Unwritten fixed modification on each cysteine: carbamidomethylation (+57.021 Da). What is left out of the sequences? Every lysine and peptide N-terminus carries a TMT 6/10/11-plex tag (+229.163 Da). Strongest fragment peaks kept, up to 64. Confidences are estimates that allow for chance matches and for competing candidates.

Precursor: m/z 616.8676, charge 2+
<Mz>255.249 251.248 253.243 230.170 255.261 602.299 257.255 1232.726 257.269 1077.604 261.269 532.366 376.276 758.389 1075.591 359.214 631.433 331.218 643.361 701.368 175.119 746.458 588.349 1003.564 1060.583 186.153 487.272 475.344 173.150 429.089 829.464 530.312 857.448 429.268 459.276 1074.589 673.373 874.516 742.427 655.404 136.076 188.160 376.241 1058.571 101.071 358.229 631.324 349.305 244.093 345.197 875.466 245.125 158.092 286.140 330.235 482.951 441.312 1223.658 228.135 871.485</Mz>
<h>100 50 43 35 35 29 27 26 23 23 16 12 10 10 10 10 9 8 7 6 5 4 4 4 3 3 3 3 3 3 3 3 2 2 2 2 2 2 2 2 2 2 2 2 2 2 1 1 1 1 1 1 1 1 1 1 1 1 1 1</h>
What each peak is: y1 +K at 376.276; y2 +V at 475.344; y3 +G at 532.366; y4 +V at 631.433; y5 +D at 746.458; y6 +Q at 874.516; b1 +E at 359.214; b2 +Q at 487.272; b3 +D at 602.299; b4 +V at 701.368; b5 +G at 758.389; a1 at 331.218; a2 at 459.276; a4 at 673.373; precursor at 1232.726; immonium Q at 101.071; tag ion at 230.170
Ranking:
1. EQDVGVK (99%)
Matched intensity: 30%
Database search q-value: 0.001
Stretches of unproven order: none

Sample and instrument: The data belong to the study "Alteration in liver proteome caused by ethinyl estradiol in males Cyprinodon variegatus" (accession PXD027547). This one is from Cyprinodon variegatus. Conditions of this sample: run type: fraction series; material: liver; sex: male; TMT mix: 5 ethinyl estradiol 100 ng/L pools and 5 solvent control (DMSO) pools; time: 7 days exposure. The digesting enzyme was trypsin. Acquisition instrument: LTQ Orbitrap Elite.